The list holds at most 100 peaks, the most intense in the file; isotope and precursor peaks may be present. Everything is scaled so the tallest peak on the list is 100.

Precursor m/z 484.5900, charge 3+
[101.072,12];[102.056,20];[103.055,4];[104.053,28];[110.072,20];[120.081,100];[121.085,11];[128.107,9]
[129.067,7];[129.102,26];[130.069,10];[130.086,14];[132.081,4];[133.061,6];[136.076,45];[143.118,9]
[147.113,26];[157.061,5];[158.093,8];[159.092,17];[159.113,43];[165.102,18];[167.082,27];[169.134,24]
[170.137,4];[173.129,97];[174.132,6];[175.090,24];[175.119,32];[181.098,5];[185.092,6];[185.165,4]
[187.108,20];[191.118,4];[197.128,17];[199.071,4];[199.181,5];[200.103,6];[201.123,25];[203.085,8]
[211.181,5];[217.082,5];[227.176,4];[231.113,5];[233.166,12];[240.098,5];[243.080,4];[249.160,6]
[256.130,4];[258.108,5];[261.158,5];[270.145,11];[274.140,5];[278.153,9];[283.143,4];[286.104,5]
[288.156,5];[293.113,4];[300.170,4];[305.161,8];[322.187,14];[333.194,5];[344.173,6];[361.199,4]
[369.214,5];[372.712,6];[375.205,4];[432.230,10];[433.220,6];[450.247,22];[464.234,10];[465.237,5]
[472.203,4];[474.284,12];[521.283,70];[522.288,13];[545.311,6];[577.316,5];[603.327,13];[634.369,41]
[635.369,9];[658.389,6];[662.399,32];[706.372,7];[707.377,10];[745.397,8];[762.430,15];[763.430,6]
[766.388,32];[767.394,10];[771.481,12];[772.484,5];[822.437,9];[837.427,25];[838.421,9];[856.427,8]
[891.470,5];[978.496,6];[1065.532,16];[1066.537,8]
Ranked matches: {"SISVSSEQLAQFR": "99%"}
Intensity explained: 43%; Bonds covered: 11 of 12; From protein: Carbonic anhydrase 1 (CA1, P00915); Species: Homo sapiens; Precursor neutral mass: 1450.748 Da
What each peak is:
immonium F: 120.081
a2: 173.129
y4: 521.283
y5: 634.369
y1: 175.119
b2: 201.123
y3: 450.247
immonium E: 102.056
y9: 1065.532
y6: 762.430
y2: 322.187
y4 M+1: 522.288
immonium Q: 101.072
b3-H2O: 270.145
immonium F M+1: 121.085
y5 M+1: 635.369
y1-NH3: 158.093
y2-NH3: 305.161
y9 M+1: 1066.537
y6-NH3: 745.397
y3-NH3: 433.220
y8: 978.496
a2 M+1: 174.132
y6 M+1: 763.430
y7: 891.470
b4-H2O: 369.214
b3: 288.156
internal SVS: 274.140
internal SVS-H2O: 256.130

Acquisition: Biological source: Homo sapiens. Experimental condition: material: colon mucosa biopsy (sigmoid); clinical group: healthy control; method: nanoLC C18, Q Exactive Plus, positive DDA, label-free. For these spectra the fragmentation method was HCD.